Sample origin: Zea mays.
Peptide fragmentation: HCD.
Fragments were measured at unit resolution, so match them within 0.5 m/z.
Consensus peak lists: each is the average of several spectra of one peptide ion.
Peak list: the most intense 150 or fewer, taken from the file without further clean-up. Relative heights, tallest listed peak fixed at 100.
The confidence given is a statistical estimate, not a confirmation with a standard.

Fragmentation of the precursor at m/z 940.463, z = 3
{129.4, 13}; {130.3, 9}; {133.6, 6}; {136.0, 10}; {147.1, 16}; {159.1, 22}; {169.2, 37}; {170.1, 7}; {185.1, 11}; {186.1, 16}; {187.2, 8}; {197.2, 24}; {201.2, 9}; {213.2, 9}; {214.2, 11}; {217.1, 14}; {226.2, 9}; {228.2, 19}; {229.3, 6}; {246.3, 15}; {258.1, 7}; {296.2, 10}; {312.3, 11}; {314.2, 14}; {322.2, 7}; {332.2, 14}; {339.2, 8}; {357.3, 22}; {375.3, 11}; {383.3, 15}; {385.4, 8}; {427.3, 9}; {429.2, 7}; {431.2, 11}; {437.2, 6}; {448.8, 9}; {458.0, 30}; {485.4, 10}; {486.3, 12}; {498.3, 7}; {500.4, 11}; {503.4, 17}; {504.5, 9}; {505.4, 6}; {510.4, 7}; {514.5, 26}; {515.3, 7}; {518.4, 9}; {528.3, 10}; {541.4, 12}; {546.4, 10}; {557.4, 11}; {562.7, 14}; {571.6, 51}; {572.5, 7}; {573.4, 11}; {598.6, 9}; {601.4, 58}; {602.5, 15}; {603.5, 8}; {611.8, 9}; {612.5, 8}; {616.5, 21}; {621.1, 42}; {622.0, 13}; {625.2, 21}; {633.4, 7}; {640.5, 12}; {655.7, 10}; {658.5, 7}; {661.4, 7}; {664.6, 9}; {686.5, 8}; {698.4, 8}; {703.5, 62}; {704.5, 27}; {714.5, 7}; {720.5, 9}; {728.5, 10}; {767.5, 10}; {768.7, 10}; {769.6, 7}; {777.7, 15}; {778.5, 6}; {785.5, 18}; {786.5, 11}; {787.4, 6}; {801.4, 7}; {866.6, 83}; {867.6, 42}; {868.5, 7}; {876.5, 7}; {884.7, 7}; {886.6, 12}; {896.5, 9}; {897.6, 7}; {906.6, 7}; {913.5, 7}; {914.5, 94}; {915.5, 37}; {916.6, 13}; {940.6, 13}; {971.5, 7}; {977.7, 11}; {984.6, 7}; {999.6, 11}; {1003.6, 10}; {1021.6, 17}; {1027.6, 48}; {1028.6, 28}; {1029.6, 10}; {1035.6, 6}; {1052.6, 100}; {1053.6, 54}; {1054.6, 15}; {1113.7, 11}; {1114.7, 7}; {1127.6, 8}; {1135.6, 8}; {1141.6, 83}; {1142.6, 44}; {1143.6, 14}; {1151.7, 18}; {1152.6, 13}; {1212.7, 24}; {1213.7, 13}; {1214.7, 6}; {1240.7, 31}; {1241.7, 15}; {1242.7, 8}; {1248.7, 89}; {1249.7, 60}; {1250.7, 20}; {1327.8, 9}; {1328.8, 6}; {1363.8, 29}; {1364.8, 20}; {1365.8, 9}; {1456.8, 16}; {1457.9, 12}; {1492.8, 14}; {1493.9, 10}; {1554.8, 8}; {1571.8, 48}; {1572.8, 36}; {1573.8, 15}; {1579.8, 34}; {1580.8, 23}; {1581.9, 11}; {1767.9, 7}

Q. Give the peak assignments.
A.
| m/z | ion |
|---|---|
| 147.1 | y1 |
| 246.3 | y2 |
| 375.3 | y3 |
| 503.4 | y4 |
| 616.5 | y5 |
| 703.5 | y6 |
| 866.6 | y7 |
| 1052.6 | y8 |
| 1151.7 | y9 |
| 1248.7 | y10 |
| 1363.8 | y11 |
| 1492.8 | y12 |
| 1579.8 | y13 |
| 385.4 | b3 |
| 601.4 | b5 |
| 698.4 | b6 |
| 785.5 | b7 |
| 914.5 | b8 |
| 458.0 | b8++ |
| 1027.6 | b9 |
| 514.5 | b9++ |
| 1141.6 | b10 |
| 571.6 | b10++ |
| 1240.7 | b11 |
| 621.1 | b11++ |
| 1327.8 | b12 |
| 664.6 | b12++ |
| 1456.8 | b13 |
| 1571.8 | b14 |
| 1767.9 | b16 |
| 884.7 | b16++ |
| 977.7 | b17++ |
| 228.2 | y2-H2O |
| 485.4 | y4-H2O |
| 486.3 | y4-NH3 |
| 686.5 | y6-NH3 |
| 1035.6 | y8-NH3 |
| 767.5 | b7-H2O |
| 896.5 | b8-H2O |
| 201.2 | a2 |
| 573.4 | a5 |
| 999.6 | a9 |
| 1113.7 | a10 |
| 1212.7 | a11 |
| 357.3 | a3 or y3-H2O |
| 136.0 | Y immonium |
| 159.1 | W immonium |
| 602.5 | b5 iso1 |
| 704.5 | y6 iso1 |
| 867.6 | y7 iso1 |
| 897.6 | b8-H2O iso1 |
| 915.5 | b8 iso1 |
| 1028.6 | b9 iso1 |
| 1053.6 | y8 iso1 |
| 1142.6 | b10 iso1 |
| 1152.6 | y9 iso1 |
| 1241.7 | b11 iso1 |
| 1249.7 | y10 iso1 |
| 1328.8 | b12 iso1 |
| 1364.8 | y11 iso1 |
| 1457.9 | b13 iso1 |
| 1493.9 | y12 iso1 |
| 1572.8 | b14 iso1 |
| 1580.8 | y13 iso1 |

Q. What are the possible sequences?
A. IDRSEPSELNVSEDPVWYSLQEVK
ID confidence: 99%

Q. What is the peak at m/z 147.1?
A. m/z 147.1 represents y1, namely the last residue (K), charge 1+.

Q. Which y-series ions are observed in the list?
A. y1, y2, y3, y4, y5, y6, y7, y8, y9, y10, y11, y12 and y13.

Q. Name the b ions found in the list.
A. b3, b5, b6, b7, b8, b9, b10, b11, b12, b13, b14, b16 and b17.